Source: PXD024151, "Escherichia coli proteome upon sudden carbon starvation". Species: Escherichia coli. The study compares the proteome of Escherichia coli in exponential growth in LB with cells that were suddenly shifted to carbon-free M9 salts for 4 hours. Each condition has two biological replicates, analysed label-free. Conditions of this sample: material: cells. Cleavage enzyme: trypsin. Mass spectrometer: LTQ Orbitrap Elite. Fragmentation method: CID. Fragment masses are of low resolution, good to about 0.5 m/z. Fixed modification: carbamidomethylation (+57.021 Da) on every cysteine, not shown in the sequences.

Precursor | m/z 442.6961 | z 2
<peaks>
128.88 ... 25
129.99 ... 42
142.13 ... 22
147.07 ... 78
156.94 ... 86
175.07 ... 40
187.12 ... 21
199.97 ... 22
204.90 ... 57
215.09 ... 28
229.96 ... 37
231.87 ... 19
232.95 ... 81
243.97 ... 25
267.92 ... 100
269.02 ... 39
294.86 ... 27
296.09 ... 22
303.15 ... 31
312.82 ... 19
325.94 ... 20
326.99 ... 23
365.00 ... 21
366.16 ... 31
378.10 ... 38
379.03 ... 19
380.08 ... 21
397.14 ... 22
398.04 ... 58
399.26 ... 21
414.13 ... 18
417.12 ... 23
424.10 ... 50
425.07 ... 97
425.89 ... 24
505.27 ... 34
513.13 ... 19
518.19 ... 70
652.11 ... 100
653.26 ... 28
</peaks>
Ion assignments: 175.07 = y1 +R, 303.15 = y2 +Q, 505.27 = y4 +MA, 652.11 = y5 +M[Oxidation], 232.95 = b2 +TM, 380.08 = b3 +M[Oxidation], 215.09 = b2-H2O, 204.90 = a2, 653.26 = y5 M+1
Matches:
1) TMM[Oxidation]MAQR (prob. 0.85)
2) TMMM[Oxidation]AQR (prob. 0.05)
The site of the modification is ambiguous.
Elemental formula: C33H61N11O11S3; Theoretical neutral mass: 883.3714 Da; Error: +7.0 ppm; Intensity explained: 27%; Measured neutral mass: 883.378 Da; Residues whose order the peaks leave open: T1-M2, M4-A5